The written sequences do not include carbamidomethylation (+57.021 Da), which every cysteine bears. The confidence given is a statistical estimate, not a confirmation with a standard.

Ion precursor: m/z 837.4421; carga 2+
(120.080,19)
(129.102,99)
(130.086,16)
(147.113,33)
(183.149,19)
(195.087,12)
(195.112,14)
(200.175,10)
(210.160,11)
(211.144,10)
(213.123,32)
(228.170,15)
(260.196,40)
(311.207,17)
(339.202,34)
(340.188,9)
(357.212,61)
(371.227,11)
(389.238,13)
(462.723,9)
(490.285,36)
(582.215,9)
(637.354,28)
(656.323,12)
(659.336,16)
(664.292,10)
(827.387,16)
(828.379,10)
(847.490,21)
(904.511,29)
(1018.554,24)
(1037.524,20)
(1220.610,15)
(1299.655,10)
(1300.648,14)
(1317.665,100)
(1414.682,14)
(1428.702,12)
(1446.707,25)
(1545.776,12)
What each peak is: 147.113 y1 +K, 260.196 y2 +L, 389.238 y3 +E, 490.285 y4 +T, 637.354 y5 +F, 847.490 y7 +PL, 904.511 y8 +G, 1018.554 y9 +N, 1220.610 y11 +SD, 1317.665 y12 +P, 659.336 y12^2, 1446.707 y13 +E, 1545.776 y14 +V, 228.170 b2 +KV, 357.212 b3 +E, 656.323 b6 +PSD, 827.387 b8 +NG, 462.723 b9^2 +P, 1037.524 b10 +L, 1414.682 b13 +FTE, 129.102 y1-H2O, 130.086 y1-NH3, 371.227 y3-H2O, 1299.655 y12-H2O, 1300.648 y12-NH3, 1428.702 y13-H2O, 210.160 b2-H2O, 211.144 b2-NH3, 339.202 b3-H2O, 340.188 b3-NH3, 200.175 a2, 120.080 imm. F
Plausible peptides:
* KVEPSDNGPLFTELK, 99%
Modifications: none
Formula: C75H120N18O25
Monoisotopic mass: 1672.8672 Da
Source protein: Serine/threonine-protein kinase VRK1 (VRK1, Q99986)
Protein's organism: Homo sapiens

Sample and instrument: Species of origin: Homo sapiens. Experimental condition: clinical group: histologically normal; time: fetal; material: liver; extract: basic reversed-phase peptide fractionation; method: basic reversed-phase fractionation, LTQ Orbitrap Elite; fraction: 18. Fragmentation | HCD.